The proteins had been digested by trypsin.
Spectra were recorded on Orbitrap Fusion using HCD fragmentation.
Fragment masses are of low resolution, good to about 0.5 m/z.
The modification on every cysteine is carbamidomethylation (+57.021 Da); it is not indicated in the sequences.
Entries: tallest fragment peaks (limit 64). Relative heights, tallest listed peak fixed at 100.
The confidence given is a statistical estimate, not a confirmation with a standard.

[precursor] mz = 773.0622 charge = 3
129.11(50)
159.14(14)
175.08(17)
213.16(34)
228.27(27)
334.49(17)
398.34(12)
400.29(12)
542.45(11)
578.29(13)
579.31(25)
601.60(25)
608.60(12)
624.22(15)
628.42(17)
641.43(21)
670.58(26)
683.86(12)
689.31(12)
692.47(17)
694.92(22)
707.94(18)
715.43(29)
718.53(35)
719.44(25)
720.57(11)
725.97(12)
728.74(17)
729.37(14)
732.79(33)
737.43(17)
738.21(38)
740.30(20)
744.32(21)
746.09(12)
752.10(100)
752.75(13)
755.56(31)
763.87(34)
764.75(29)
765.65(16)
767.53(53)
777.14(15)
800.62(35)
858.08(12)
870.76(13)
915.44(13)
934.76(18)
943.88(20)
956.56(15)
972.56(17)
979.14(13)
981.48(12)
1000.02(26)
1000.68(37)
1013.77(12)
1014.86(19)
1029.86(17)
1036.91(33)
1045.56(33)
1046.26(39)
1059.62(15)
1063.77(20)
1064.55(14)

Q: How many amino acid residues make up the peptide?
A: Peptide length = 20 residues.

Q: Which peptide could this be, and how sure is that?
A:
1. VKQETQEIAKVESEPM[+15.9949]LEGR, near certain, 99%

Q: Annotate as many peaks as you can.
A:
  175.08 y1
  718.53 y6
  738.21 y13²⁺
  981.48 y17²⁺
  1045.56 y18²⁺
  740.30 y19³⁺
  228.27 b2
  956.56 b8
  692.47 b12²⁺
  800.62 b14²⁺
  979.14 b17²⁺
  578.29 b10²⁺ or y15³⁺

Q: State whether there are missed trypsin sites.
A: 2 skipped, after K2 and K10.

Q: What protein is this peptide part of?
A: Translation initiation factor IF-3 (infC, B7KV98), residues 145 to 164.